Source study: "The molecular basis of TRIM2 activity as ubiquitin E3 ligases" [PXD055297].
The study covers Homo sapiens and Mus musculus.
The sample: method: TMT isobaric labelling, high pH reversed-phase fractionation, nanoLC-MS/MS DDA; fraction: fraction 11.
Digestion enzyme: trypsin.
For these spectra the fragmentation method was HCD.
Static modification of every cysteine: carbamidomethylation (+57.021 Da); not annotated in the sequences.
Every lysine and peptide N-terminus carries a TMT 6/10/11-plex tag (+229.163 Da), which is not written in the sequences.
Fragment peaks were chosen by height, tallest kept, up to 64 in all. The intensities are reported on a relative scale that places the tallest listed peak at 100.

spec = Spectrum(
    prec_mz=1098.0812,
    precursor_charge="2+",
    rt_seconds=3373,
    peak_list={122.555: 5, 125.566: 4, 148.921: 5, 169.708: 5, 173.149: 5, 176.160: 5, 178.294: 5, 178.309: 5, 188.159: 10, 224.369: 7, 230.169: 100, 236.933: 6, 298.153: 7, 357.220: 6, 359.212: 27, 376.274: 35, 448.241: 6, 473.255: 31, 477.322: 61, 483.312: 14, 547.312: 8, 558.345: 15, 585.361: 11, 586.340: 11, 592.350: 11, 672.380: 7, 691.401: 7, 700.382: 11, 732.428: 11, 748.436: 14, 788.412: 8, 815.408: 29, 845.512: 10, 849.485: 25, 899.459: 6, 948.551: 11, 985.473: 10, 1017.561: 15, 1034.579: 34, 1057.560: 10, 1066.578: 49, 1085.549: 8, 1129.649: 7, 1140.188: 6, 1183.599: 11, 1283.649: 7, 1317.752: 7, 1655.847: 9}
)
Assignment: ENLNDM[Oxidation]SVVVTGVDTK
Confidence: very strong, 99%
Formula: C87[13C]8H161N21[15N]2O33S | Matched intensity: 55% | Precursor neutral mass: 2194.148 Da | Residues the ladder does not order: M6-V9, G12-V13
What each peak is:
intact tag 230.17
y2 477.32
y1 376.27
b2 473.26
b5 815.41
b1 359.21
y6 849.49
a3 558.35
y5 748.44
y3 592.35
y7 948.55
b3 586.34
b4 700.38
b7-CH4SO 985.47